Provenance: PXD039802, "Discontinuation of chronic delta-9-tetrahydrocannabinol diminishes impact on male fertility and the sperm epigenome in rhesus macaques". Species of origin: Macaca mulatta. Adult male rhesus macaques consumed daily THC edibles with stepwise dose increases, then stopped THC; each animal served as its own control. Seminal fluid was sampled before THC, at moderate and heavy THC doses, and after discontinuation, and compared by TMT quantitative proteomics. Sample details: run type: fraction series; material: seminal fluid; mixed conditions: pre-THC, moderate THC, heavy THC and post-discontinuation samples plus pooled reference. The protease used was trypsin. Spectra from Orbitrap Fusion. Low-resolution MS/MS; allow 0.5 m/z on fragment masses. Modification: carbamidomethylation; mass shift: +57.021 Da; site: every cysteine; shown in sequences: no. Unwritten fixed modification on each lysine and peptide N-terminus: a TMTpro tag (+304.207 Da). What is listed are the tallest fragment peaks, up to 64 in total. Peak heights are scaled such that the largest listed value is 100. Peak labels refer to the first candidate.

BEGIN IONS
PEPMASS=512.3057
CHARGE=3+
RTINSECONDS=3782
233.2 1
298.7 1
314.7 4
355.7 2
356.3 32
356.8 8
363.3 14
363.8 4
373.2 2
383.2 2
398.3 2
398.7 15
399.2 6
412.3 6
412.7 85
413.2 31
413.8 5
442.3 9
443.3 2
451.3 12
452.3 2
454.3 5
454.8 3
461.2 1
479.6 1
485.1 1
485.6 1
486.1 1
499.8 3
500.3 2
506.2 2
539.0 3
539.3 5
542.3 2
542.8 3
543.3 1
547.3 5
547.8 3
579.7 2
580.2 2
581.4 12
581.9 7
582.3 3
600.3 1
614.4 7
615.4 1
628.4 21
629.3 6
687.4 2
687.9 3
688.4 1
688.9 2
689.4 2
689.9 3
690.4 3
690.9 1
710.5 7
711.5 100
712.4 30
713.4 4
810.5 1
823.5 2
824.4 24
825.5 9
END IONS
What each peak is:
y3+ 711.5
b4++ 412.7
y3++ 356.3
y3+ iso1 712.4
b4+ 824.4
b2+ 628.4
b3++ 363.3
y1+ 451.3
b1+ 442.3
b4+ iso1 825.5
y2+ 614.4
b2+ iso1 629.3
y6++ 547.3
y5++ 454.3
b2++ 314.7
b6++ 542.8
b1+ iso1 443.3
y4+ 810.5
y2+ iso1 615.4
Assignment: HWPVPYK (confident, 99%)
Mods: only the fixed ones; Formula: C63[13C]14H113N13[15N]4O15; Backbone bonds with an ion: 6 of 6; Stretches of unproven order: none